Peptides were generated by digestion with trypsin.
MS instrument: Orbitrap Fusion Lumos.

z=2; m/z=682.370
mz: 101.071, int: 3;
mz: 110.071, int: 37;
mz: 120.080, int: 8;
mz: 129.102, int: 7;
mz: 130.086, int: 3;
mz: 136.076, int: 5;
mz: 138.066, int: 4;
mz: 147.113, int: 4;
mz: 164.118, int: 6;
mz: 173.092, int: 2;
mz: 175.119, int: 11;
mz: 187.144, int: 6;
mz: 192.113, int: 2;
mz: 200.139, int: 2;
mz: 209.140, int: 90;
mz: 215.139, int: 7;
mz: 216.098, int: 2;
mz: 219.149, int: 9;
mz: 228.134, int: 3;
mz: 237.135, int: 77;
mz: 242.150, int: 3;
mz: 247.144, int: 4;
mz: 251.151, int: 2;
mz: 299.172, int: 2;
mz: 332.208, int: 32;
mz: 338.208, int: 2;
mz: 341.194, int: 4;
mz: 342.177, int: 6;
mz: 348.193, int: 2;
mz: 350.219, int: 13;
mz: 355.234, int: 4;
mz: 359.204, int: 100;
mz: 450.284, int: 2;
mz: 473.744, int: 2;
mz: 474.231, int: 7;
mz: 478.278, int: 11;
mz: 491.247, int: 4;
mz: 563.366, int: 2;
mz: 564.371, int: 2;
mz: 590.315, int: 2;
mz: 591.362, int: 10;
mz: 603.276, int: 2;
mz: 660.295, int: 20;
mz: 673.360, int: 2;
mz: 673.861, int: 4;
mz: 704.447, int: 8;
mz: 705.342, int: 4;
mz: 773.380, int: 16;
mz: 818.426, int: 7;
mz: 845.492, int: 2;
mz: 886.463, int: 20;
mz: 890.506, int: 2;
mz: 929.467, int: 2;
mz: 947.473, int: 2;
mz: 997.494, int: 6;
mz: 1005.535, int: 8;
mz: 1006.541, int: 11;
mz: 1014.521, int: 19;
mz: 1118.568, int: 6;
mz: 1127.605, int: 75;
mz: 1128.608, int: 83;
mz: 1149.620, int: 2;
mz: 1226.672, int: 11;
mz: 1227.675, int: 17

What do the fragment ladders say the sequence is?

The precursor at m/z 682.370, charge 2+, has a neutral mass of 1362.725 Da.

With water plus a proton (19.018) as the starting point, the y ladder from the C-terminus reads:
y1 175.119: +156.101 = R
y3 359.204: +184.085 = a gap that may be P + S (this step gives no order)
y4 474.231: +115.027 = D
y5 603.276: +129.045 = E
y6 660.295: +57.019 = G
y7 773.380: +113.085 = L/I
y8 886.463: +113.083 = L/I
y9 1014.521: +128.058 = Q
y10 1127.605: +113.084 = L/I
y11 1226.672: +99.067 = V
Subtracting the last y ion from MH+: 137.06 = H

The b ions, taken from the N-terminus, build up from a proton (1.007):
b2 237.135: +236.128 = a gap that may be H + V (this step gives no order)
b3 350.219: +113.084 = L/I
b4 478.278: +128.059 = Q
b5 591.362: +113.084 = L/I
b6 704.447: +113.085 = L/I
b8 890.506: +186.059 = a gap that may be A + D, or E + G (this step gives no order)
b9 1005.535: +115.029 = D
MH+ - H2O - last b ion: 340.19 = a gap that this step does not resolve

Partial sequence: HVLQLLGED[184.085 Da]R. L stands for leucine or isoleucine, which have the same mass.

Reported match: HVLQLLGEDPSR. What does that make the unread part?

184.085 Da is PS, whose residues add up to 184.085.
The whole peptide comes to 1362.726 Da, against 1362.725 measured.

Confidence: high
Marked peaks: 175.119 (y1); 359.204 (y3); 474.231 (y4); 603.276 (y5); 660.295 (y6); 773.380 (y7); 886.463 (y8); 1014.521 (y9); 1127.605 (y10); 1226.672 (y11); 237.135 (b2); 350.219 (b3); 478.278 (b4); 591.362 (b5); 704.447 (b6); 890.506 (b8); 1005.535 (b9); 341.194 (y3-H2O); 342.177 (y3-NH3); 997.494 (y9-NH3); 332.208 (b3-H2O); 209.140 (a2); 450.284 (a4); 563.366 (a5); 673.360 (parent-H2O++); 673.861 (parent-NH3++); 242.150 (int LQ); 355.234 (int LQL); 101.071 (imm(Q)); 110.071 (imm(H)); 1128.608 (y10 13C)
Looks chimeric with: VFTAQIDVTNEK (2+), giving 147.113 (y1); 247.144 (b2); 348.193 (b3); 491.247 (y4); 590.315 (y5); 705.342 (y6); 818.426 (y7); 1118.568 (y10)